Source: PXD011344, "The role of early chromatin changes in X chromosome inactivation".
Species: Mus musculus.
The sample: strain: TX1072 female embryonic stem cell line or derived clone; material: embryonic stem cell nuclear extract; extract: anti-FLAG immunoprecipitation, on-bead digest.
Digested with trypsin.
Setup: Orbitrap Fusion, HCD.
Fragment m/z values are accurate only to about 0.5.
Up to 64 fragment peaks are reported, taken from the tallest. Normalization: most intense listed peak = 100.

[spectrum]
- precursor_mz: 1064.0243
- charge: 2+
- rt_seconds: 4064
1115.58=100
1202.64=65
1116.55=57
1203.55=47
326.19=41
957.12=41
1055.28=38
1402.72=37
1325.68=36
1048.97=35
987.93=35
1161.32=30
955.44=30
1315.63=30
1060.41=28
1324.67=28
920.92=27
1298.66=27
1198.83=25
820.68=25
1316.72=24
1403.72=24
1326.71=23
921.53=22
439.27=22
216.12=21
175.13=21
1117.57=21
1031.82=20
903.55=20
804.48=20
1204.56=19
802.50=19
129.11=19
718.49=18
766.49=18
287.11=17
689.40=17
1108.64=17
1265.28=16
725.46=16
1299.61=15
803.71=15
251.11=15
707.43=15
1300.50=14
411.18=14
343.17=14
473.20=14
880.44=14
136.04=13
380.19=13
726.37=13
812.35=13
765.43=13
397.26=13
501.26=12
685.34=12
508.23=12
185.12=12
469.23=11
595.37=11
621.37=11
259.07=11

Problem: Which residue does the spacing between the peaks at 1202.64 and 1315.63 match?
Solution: Gap: 112.99 | Match: leucine or isoleucine (L/I) | Residue mass: 113.08

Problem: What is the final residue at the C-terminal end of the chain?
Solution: That is arginine (R).

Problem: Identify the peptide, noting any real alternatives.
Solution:
* SQAPLDLSLSPDVSSEASPAR | 0.90

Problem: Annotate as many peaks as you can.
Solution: 1115.58 (y11), 1202.64 (y12), 1116.55 (y11 iso1), 1203.55 (y12 iso1), 326.19 (y3-NH3), 1055.28 (prec-H2O²⁺), 1402.72 (y14), 1315.63 (y13), 920.92 (y18²⁺), 1298.66 (y13-NH3), 1316.72 (y13 iso1), 1403.72 (y14 iso1), 216.12 (b2), 175.13 (y1), 903.55 (y9), 804.48 (y8), 287.11 (b3), 725.46 (b7), 1299.61 (y13-NH3 iso1), 707.43 (b7-H2O), 343.17 (y3), 812.35 (b8), 501.26 (y5), 469.23 (a5), 595.37 (b6-NH3), 259.07 (a3)

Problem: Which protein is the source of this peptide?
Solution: Pecanex-like protein 3 (Pcnx3, Q8VI59), residues 1963 to 1983.

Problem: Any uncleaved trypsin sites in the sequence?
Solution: Zero.